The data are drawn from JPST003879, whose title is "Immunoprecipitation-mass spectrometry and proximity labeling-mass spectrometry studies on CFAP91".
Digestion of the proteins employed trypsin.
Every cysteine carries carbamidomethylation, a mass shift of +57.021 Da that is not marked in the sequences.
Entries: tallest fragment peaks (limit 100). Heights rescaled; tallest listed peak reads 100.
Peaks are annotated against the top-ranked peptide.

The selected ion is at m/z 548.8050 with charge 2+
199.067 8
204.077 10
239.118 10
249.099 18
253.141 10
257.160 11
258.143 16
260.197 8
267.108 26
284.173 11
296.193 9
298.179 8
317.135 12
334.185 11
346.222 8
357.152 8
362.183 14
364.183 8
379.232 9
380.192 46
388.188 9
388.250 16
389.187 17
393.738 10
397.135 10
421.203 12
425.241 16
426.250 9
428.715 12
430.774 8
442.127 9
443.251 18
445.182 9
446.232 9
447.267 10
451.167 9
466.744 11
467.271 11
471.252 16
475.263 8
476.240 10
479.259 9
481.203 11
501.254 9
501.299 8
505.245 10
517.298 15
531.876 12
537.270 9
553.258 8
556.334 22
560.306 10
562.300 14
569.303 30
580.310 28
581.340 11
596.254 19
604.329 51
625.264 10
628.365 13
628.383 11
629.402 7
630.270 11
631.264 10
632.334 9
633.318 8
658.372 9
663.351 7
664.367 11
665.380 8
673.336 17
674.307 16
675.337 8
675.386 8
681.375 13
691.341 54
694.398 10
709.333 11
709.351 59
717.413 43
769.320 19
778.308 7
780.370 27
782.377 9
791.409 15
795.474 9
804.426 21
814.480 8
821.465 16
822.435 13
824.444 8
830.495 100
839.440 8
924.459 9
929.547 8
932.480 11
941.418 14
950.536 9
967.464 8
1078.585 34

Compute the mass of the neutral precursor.
1095.595 Da, where the mass equals 2 times (m/z − 1.00728).

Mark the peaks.
y3 +IQK: 388.25
y4 +E: 517.30
y5 +S: 604.33
y6 +L: 717.41
y7 +L: 830.50
b2 +EH: 267.11
b3 +L: 380.19
b5 +LS: 580.31
b6 +E: 709.35
b7 +I: 822.44
y2-H2O: 257.16
y2-NH3: 258.14
y8-NH3: 950.54
b2-H2O: 249.10
b3-H2O: 362.18
b4-H2O: 475.26
b5-H2O: 562.30
b6-H2O: 691.34
b7-H2O: 804.43
b8-H2O: 932.48
b8-H2O^2+: 466.74
LLSE internal: 443.25

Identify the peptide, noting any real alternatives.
{"EHLLSEIQK": 0.99}